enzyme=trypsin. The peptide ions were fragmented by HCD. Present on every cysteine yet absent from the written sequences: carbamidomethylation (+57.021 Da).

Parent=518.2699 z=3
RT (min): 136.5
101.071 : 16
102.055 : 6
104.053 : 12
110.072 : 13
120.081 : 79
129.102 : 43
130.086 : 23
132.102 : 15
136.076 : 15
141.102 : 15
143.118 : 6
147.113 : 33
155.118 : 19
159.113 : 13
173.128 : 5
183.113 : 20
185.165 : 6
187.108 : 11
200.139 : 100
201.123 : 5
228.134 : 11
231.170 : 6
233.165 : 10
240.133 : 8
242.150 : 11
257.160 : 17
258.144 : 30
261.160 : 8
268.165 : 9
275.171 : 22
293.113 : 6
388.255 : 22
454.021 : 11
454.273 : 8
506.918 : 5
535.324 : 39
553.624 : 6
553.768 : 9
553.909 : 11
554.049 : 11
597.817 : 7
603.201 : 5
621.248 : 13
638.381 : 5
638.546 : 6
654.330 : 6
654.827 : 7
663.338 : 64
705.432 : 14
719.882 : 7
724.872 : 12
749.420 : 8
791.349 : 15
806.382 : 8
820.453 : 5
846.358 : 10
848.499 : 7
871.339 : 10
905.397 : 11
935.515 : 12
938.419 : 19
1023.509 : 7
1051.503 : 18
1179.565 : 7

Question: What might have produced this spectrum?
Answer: NIMRMSDGLFLQK
Assignment confidence: confident

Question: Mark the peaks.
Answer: 147.113 (y(1)), 275.171 (y(2)), 388.255 (y(3)), 535.324 (y(4)), 268.165 (y(4)^2), 705.432 (y(6)), 820.453 (y(7)), 597.817 (y(10)^2), 663.338 (y(11)^2), 719.882 (y(12)^2), 228.134 (b(2)), 258.144 (b(4)^2), 905.397 (b(8)), 129.102 (y(1)-H2O), 130.086 (y(1)-NH3), 257.160 (y(2)-H2O), 654.330 (y(11)-H2O^2), 654.827 (y(11)-NH3^2), 200.139 (a(2)), 233.165 (LF-CO internal), 242.150 (LQ internal), 261.160 (LF internal), 101.071 (imm Q), 104.053 (imm M), 120.081 (imm F)

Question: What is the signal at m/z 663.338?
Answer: The ion observed at m/z 663.338 is y(11)^2. It represents the last 11 residues (MRMSDGLFLQK), charge 2+.

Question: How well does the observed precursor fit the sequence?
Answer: Theoretical m/z 518.2707; mass error -1.5 ppm.